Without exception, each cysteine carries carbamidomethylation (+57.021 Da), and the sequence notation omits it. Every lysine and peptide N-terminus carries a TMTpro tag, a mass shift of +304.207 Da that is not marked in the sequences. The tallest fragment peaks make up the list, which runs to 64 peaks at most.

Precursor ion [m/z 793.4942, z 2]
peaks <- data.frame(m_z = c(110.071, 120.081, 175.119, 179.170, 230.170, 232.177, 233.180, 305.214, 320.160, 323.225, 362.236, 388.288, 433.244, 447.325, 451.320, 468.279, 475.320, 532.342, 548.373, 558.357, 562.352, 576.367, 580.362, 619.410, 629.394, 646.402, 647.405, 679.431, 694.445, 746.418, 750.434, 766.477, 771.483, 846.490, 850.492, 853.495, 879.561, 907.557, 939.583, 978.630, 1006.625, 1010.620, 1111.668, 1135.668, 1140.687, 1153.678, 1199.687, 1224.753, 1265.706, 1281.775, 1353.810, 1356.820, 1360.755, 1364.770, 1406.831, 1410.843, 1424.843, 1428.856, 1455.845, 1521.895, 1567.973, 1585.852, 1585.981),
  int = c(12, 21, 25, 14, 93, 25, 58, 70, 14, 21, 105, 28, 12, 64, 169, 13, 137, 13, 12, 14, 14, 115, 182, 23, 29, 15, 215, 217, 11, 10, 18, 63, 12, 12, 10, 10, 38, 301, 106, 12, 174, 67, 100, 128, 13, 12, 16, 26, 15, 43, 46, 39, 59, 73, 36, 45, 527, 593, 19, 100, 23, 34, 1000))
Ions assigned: parent 1585.981 | b6 907.557 | y3 679.431 | b4 647.405 | y2 580.362 | b7 1006.625 | y1 451.320 | b2 475.320 | b8 1135.668 | b3 576.367 | y5 939.583 | b1 362.236 | y7 1111.668 | cleaved tag 305.214 | y6 1010.620 | a2 447.325 | a6 879.561 | b4-H2O 629.394 | y8 1224.753 | a4 619.410 | imm. F 120.081 | internal-TAF 320.160 | b3-H2O 558.357 | y2-H2O 562.352 | a7 978.630 | internal-ITAF 433.244 | a3 548.373
Interpretation: GITAFIVEK
Est. probability: 99%
PTMs: only the fixed ones; Chemical formula: C62[13C]14H126N12[15N]4O19; Bond coverage: 7 of 8; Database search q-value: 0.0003; Taxon: Rattus norvegicus; Neutral mass: 1584.974 Da

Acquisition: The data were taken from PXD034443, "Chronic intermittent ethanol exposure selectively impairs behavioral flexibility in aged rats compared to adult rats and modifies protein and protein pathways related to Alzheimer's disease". Sample source (organism): Rattus norvegicus. Digestion protease: trypsin. Acquisition was done on Q Exactive HF.